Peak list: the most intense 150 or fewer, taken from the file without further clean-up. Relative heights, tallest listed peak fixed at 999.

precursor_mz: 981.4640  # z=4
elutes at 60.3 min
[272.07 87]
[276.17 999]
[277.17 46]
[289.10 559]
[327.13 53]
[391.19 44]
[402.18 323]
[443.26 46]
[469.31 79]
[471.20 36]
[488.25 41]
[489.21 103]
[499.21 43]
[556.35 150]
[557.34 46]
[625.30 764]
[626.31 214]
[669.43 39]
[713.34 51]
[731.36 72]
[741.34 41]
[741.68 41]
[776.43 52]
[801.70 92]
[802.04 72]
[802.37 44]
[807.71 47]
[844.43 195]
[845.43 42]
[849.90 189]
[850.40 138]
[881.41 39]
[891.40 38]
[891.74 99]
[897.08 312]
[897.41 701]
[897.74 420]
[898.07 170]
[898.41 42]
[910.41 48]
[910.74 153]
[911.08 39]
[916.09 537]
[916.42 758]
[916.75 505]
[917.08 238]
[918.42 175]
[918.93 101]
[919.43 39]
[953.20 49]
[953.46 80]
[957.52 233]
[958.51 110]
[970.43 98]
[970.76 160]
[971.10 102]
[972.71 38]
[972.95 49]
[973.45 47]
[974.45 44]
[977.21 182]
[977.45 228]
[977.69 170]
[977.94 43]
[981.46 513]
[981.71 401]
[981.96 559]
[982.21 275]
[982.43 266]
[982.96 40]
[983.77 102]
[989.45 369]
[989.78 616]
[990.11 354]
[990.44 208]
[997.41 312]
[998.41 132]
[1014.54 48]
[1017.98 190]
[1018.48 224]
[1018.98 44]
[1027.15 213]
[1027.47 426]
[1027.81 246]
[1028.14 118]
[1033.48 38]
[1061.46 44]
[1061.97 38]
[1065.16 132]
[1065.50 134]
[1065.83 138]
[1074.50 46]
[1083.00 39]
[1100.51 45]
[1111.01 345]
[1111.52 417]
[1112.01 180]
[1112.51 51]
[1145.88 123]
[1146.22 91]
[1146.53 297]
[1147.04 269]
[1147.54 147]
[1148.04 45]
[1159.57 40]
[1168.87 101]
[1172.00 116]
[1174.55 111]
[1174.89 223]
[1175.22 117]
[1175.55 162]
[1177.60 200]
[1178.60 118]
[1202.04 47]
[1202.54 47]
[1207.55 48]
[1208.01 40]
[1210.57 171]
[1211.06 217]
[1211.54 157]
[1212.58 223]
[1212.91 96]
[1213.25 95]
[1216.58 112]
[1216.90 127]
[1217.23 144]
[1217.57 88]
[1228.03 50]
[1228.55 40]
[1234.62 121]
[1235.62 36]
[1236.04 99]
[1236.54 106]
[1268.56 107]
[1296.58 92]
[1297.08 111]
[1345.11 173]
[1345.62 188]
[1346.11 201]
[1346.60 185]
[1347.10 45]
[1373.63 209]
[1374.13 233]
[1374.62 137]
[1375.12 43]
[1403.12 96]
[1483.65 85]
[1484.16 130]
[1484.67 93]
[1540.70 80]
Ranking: {"C[Carbamidomethyl]QLSK[GG]LLGYGPGDQAGEAQHGFLLRDPC[Carbamidomethyl]DHPDTR": "firm, 99%"}
Modifications: carbamidomethylation on C1, a diglycine remnant of ubiquitin on K5 and carbamidomethylation on C28
Monoisotopic mass: 3921.8275 Da
Precursor error: -0.2 ppm
Precursor neutral mass: 3921.827 Da
Order not fixed by the main ion series: C1-Q2, G12-D13, G16-E17, A18-Q19, G21-L24, R25-D26, P27-D29, T33-R34
Identified fragments: 272.07 b(2)-NH3 | 276.17 y(2) | 277.17 y(2) 13C | 289.10 b(2) | 327.13 internal-GPGD | 391.19 y(3) | 402.18 b(3) | 443.26 internal-LSK[GG] | 469.31 internal-K[GG]LL | 471.20 b(4)-H2O | 488.25 y(4) | 489.21 b(4) | 499.21 y(8)++ | 556.35 internal-LSK[GG]L | 625.30 y(5) | 626.31 y(5) 13C | 713.34 b(5)-H2O | 731.36 b(5) | 844.43 b(6) | 845.43 b(6) 13C | 849.90 y(14)++ | 850.40 y(14)++ 13C | 897.08 y(24)+++ | 897.41 y(24)+++ 13C | 897.74 y(24)+++ 13C2 | 898.07 y(24)+++ 13C3 | 916.09 y(25)+++ | 916.42 y(25)+++ 13C | 916.75 y(25)+++ 13C2 | 917.08 y(25)+++ 13C3 | 918.42 y(15)++ | 918.93 y(15)++ 13C | 919.43 y(15)++ 13C2 | 957.52 b(7) | 970.43 y(26)+++ | 970.76 y(26)+++ 13C | 971.10 y(26)+++ 13C2 | 977.21 prec-NH3++++ | 977.45 prec-NH3++++ 13C | 981.46 prec++++ | 981.71 prec++++ 13C | 981.96 prec++++ 13C2 | 982.21 prec++++ 13C3 | 989.45 y(27)+++ | 997.41 y(8) | 998.41 y(8) 13C | 1014.54 b(8) | 1017.98 y(17)++ | 1018.48 y(17)++ 13C | 1018.98 y(17)++ 13C2 | 1027.15 y(28)+++ | 1111.01 y(19)++ | 1111.52 y(19)++ 13C | 1112.01 y(19)++ 13C2 | 1112.51 y(19)++ 13C3 | 1145.88 b(30)+++ | 1146.22 b(30)+++ 13C | 1146.53 y(20)++ | 1147.04 y(20)++ 13C | 1147.54 y(20)++ 13C2 | 1148.04 y(20)++ 13C3 | 1159.57 b(9)-H2O | 1174.55 y(31)+++ | 1174.89 y(31)+++ 13C | 1175.22 y(31)+++ 13C2 | 1175.55 y(31)+++ 13C3 | 1177.60 b(9) | 1178.60 b(9) 13C | 1202.04 y(21)-NH3++ | 1202.54 y(21)-NH3++ 13C | 1210.57 y(21)++ | 1211.06 y(21)++ 13C | 1234.62 b(10) | 1235.62 b(10) 13C | 1268.56 y(10) | 1296.58 y(23)++ | 1297.08 y(23)++ 13C | 1345.11 y(24)++ | 1345.62 y(24)++ 13C | 1373.63 y(25)++ | 1374.13 y(25)++ 13C | 1374.62 y(25)++ 13C2 | 1375.12 y(25)++ 13C3 | 1483.65 y(27)++ | 1484.16 y(27)++ 13C

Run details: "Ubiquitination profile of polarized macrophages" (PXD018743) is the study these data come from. Derived from Mus musculus. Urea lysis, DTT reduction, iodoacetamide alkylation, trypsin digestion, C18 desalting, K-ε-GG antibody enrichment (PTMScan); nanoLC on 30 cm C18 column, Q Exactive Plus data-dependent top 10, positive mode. Recorded for this sample: material: macrophages; treatment: lipopolysaccharide; extract: K-ε-GG ubiquitin remnant peptide enrichment. The protease used was trypsin. Fragmentation = HCD.